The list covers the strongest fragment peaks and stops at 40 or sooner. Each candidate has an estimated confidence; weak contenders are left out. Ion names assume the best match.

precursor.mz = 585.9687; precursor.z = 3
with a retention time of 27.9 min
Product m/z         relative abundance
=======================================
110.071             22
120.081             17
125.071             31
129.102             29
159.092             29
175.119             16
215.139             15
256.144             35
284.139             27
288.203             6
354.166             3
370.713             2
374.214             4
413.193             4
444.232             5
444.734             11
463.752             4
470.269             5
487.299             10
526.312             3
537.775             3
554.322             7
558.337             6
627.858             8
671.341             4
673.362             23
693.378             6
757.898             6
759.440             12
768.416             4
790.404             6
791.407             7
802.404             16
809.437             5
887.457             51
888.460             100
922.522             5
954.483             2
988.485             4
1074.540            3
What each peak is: 175.119 y1, 374.214 y3, 487.299 y4, 673.362 y6, 802.404 y7, 988.485 y8, 129.102 b2++, 768.416 b7, 470.269 y4-NH3, 159.092 immonium W
Leading candidate: KKNPGGWWEGELQAR (confident)
Modifications: none
Chemical formula: C79H118N24O22
Error: -0.6 ppm
Matched intensity: 25%
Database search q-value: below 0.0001
Protein: Intersectin-1 (ITSN1, Q15811)
Species: Homo sapiens
Stretches of unproven order: N3-W7, G10-E11, Q13-A14

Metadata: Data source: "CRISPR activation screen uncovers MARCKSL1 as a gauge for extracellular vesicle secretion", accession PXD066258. Sample from Homo sapiens. Protein cleavage by trypsin. Spectra were acquired by HCD fragmentation.